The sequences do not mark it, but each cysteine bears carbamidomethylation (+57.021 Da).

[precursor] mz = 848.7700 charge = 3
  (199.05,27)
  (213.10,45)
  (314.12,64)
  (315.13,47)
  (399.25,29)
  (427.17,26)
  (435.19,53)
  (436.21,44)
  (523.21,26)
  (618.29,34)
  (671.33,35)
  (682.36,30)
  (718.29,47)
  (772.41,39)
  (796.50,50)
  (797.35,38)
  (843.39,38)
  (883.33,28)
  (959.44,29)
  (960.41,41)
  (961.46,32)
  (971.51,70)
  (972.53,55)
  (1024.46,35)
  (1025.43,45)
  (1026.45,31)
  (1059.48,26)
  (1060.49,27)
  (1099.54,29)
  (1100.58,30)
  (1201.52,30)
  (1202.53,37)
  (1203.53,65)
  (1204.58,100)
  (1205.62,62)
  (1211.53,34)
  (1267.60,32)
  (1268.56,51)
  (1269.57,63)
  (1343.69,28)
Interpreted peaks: y7 (671.33) | y8 (772.41) | y9 (843.39) | y11 (971.51) | y12 (1099.54) | y14 (1343.69) | b6 (718.29) | b11 (1201.52) | b7-H2O^2+ (399.25) | y11 iso1 (972.53)
Top candidate: IESHNHPSAVEPFQGAATGVGGILR
Probability: 90%
PTMs: none; Calculated mass: 2543.2881 Da; Share of listed intensity explained: 24%; Bond coverage: 7 of 24; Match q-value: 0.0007; From protein: Phosphoribosylformylglycinamidine synthase subunit PurL (purL, Q111N1); Location: 90-114; Species: Trichodesmium erythraeum; Observed mass: 2543.288 Da; Residues the ladder does not order: I1-H6, P7-E11, P12-F13, G15-A16, G19-R25

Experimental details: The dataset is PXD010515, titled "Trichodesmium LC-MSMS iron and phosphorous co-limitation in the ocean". The sample originates from Trichodesmium erythraeum IMS101. Experimental condition: strain: IMS101. The proteins were cleaved with trypsin. Mass spectrometer: Orbitrap Fusion. Fragment masses are of low resolution, good to about 0.5 m/z.